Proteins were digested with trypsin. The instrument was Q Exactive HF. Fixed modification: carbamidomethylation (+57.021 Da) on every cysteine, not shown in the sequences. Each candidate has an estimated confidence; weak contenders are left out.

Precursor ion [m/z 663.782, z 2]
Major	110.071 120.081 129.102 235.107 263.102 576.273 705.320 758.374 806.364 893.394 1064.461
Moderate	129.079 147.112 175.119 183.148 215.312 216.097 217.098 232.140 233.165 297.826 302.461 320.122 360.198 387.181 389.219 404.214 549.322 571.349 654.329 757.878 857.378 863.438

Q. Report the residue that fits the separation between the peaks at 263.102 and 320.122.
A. The residue matching the gap of 57.020 is glycine (G), residue mass 57.021.

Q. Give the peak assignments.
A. 175.119 [y1 +R]; 232.140 [y2 +G]; 360.198 [y3 +Q]; 576.273 [y5 +SE]; 705.320 [y6 +E]; 806.364 [y7 +T]; 893.394 [y8 +S]; 1064.461 [y10 +GN]; 263.102 [b2 +FD]; 320.122 [b3 +G]; 235.107 [a2]; 120.081 [imm(F)]

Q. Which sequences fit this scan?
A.
  FDGNSTESEQGR | confident

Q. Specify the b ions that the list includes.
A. b2 and b3.